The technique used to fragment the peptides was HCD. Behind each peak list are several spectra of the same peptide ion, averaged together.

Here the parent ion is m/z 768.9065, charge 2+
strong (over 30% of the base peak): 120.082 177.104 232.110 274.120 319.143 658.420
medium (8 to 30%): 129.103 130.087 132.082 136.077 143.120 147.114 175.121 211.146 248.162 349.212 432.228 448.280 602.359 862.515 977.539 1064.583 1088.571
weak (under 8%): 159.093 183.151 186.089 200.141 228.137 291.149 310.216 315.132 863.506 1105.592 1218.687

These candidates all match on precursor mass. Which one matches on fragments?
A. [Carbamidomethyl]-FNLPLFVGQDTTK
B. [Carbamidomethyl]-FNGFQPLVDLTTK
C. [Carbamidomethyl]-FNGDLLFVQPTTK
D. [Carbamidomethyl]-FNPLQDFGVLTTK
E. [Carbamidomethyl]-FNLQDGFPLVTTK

E fits best. Matched ions (b and y): 7 for A, 5 for B, 5 for C, 5 for D and 11 for E.

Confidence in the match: almost certain, 99%
Labelled peaks: immonium F 120.08; y1-H2O 129.10; y1-NH3 130.09; y1 147.11; a1 177.10; internal PL-CO 183.15; internal NL-CO 200.14; internal PL 211.15; internal NL 228.14; y2 248.16; a2 291.15; internal PLV 310.22; b2 319.14; y3 349.21; b3 432.23; y4 448.28; y6 658.42; y8 862.52; y8 isotope 863.51; y9 977.54; y10-NH3 1088.57; y10 1105.59; y11 1218.69